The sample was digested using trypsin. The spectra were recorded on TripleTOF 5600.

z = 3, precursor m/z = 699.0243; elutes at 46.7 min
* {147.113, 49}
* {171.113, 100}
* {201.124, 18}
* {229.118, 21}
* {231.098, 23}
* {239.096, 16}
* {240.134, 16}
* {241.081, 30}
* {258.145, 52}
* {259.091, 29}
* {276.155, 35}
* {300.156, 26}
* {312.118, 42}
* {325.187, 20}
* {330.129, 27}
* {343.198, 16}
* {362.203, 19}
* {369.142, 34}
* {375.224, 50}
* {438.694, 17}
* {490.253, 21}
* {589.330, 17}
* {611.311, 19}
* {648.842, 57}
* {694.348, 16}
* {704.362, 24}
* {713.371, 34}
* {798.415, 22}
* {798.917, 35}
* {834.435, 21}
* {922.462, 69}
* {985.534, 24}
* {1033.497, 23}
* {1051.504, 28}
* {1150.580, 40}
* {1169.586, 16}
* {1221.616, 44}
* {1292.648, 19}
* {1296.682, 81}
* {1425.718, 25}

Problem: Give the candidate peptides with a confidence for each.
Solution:
1. AVEEAGIEPVDRPEIDVEK (prob. 99%)

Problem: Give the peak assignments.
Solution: 171.113 -> b2, 1296.682 -> y11, 648.842 -> y11 2+, 258.145 -> y2-H2O, 375.224 -> y3, 147.113 -> y1, 312.118 -> internal EEA-H2O, 798.917 -> y14 2+ isotope, 276.155 -> y2, 713.371 -> y12 2+, 241.081 -> internal EE-H2O, 259.091 -> internal EE, 330.129 -> internal EEA, 300.156 -> b3, 1425.718 -> y12, 704.362 -> y12-H2O 2+, 985.534 -> y8, 231.098 -> internal EE-CO, 798.415 -> y14 2+, 229.118 -> internal VE, 490.253 -> y4, 201.124 -> internal VE-CO, 694.348 -> internal PVDRPE

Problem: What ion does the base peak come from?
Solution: The ion b2 gives the peak at m/z 171.113; it corresponds to the first 2 residues (AV), charge 1+.

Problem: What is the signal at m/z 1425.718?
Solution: The peak at m/z 1425.718 is y12: the last 12 residues (EPVDRPEIDVEK), charge 1+.

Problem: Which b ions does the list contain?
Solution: b2 and b3.

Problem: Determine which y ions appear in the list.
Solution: y1, y2, y3, y4, y8, y11, y12 and y14.